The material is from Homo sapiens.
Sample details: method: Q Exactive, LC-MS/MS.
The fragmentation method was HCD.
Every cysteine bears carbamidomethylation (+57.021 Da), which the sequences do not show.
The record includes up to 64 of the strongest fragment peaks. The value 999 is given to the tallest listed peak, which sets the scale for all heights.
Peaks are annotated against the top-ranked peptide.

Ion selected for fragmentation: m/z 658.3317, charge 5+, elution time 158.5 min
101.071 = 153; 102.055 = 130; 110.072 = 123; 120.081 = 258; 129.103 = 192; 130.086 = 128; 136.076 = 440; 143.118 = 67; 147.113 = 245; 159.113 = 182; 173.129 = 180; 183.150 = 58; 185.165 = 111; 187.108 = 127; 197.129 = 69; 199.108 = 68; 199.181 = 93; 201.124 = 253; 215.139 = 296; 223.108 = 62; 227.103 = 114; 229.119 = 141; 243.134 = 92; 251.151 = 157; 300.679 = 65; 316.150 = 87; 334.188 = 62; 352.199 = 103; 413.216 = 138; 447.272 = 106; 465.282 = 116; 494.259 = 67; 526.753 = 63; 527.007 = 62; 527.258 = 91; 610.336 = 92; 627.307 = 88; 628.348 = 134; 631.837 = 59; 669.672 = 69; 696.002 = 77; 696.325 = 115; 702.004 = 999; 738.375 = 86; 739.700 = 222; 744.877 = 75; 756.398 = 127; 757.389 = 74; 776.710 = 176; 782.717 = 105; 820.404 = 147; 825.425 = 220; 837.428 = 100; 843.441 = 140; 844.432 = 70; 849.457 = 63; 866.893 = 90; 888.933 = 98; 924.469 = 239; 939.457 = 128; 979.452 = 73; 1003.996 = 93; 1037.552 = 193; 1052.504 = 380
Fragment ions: 147.11: y1 +K | 494.26: y4 +FAE | 820.40: y13²⁺ | 939.46: y15²⁺ +TH | 1052.50: y17²⁺ +PE | 702.00: y17³⁺ | 739.70: y18³⁺ +L | 782.72: y19³⁺ +E | 251.15: b2 +LH | 352.20: b3 +T | 465.28: b4 +I | 628.35: b5 +Y | 756.40: b6 +Q | 843.44: b7 +S | 129.10: y1-H2O | 130.09: y1-NH3 | 334.19: b3-H2O | 447.27: b4-H2O | 610.34: b5-H2O | 825.43: b7-H2O | 413.22: b7-H2O²⁺ | 159.11: int(SV-CO) | 187.11: int(SV) | 197.13: int(TI-H2O) | 199.11: int(PE-CO) | 201.12: int(VE-CO) | 215.14: int(TI) | 227.10: int(PE) | 229.12: int(VE) | 243.13: int(EL) | 316.15: int(SVE) | 101.07: imm Q | 102.06: imm E | 110.07: imm H | 120.08: imm F | 136.08: imm Y
ID: LHTIYQSVELPETHQMLLQTCRDFAEK
Est. probability: 99%
Mods: only the fixed ones | Matched intensity: 71% | Bonds covered: 13 of 26 | From protein: Short-chain specific acyl-CoA dehydrogenase, mitochondrial (ACADS, P16219) | Taxon: Homo sapiens